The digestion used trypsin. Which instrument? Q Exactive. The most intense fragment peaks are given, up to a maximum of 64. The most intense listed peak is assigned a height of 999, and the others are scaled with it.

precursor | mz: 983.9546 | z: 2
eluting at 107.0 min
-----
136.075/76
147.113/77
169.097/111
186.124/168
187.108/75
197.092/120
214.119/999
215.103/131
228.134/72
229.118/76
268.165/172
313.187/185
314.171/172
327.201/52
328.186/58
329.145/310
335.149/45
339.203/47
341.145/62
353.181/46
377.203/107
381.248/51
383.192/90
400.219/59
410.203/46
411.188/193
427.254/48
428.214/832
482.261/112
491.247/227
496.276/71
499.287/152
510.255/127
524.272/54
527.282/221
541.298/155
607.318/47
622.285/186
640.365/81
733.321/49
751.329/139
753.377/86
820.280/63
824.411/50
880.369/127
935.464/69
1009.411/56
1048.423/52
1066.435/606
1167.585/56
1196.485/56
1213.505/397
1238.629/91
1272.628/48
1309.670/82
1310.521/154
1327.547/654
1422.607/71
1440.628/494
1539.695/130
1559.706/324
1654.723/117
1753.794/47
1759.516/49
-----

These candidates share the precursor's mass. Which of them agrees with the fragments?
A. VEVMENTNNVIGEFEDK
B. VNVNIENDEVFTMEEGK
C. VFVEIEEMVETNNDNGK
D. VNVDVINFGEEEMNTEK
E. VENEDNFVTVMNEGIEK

(D)
Matched ions (b and y): 3 for A, 5 for B, 1 for C, 19 for D and 2 for E.

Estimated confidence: confident
Identified fragments: 147.11 -> y1, 186.12 -> a2, 187.11 -> internal-VD-CO, 197.09 -> b2-NH3, 214.12 -> b2, 215.10 -> internal-VD, 228.13 -> internal-IN, 313.19 -> b3, 314.17 -> internal-VDV, 327.20 -> internal-VIN, 328.19 -> internal-DVI, 329.15 -> internal-NVD, 377.20 -> y3, 400.22 -> a4, 410.20 -> b4-H2O, 411.19 -> b4-NH3, 427.25 -> internal-VDVI, 428.21 -> b4, 491.25 -> y4, 499.29 -> a5, 510.26 -> b5-NH3, 527.28 -> b5, 622.29 -> y5, 640.37 -> b6, 733.32 -> y6-H2O, 751.33 -> y6, 880.37 -> y7, 1009.41 -> y8, 1048.42 -> y9-H2O, 1066.44 -> y9, 1196.49 -> y10-NH3, 1213.51 -> y10, 1310.52 -> y11-NH3, 1327.55 -> y11, 1422.61 -> y12-H2O, 1440.63 -> y12, 1539.70 -> y13, 1654.72 -> y14, 1753.79 -> y15